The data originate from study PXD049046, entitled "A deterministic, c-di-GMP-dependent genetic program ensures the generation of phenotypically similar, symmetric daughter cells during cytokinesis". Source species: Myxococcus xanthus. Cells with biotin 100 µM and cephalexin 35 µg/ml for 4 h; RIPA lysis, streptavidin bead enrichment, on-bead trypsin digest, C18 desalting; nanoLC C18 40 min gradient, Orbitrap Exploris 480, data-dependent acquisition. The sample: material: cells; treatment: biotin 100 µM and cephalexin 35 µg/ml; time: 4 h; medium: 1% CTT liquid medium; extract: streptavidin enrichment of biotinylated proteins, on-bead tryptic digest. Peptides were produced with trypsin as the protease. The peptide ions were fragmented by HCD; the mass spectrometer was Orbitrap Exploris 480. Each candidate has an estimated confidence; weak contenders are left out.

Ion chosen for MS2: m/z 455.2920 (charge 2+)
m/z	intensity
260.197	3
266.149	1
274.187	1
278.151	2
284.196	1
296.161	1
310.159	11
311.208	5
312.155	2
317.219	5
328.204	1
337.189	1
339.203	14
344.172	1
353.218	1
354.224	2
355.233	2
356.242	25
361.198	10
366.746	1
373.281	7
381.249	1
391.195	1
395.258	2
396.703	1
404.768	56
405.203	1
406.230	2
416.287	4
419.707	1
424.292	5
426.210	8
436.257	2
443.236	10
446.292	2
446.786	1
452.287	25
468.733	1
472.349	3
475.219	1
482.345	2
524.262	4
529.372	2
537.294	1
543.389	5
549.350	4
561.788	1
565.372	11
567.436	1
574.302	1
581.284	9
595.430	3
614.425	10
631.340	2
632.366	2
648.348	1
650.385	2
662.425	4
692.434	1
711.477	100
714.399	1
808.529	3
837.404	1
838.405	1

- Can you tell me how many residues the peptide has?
  9 residues long.

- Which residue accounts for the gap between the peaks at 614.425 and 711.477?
  The match is proline (P): gap 97.052, residue mass 97.053.

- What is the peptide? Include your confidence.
  TPPAAVLIK
Probability correct: 0.85
Not ruled out: TPPAAVLLK, probability 0.15
I/L variants: identical fragment masses.

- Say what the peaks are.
  - y2, 260.20
- int PPA, 266.15
- b3-H2O, 278.15
- int AVL, 284.20
- b3, 296.16
- int PPAA, 337.19
- int PAAV, 339.20
- int AAVL, 355.23
- y7++, 356.24
- y3, 373.28
- y8++, 404.77
- int PPAAV, 436.26
- p-H2O++, 446.29
- int PAAVL, 452.29
- y4, 472.35
- y5, 543.39
- int PAAVLI, 565.37
- y6, 614.43
- b7, 650.39
- y7, 711.48
- y8, 808.53
Apparently also in the isolation window: ESYLVIGK, 2+, precursor 454.76. Ions: y3 317.22, y4 416.29, y5 529.37, y6 692.43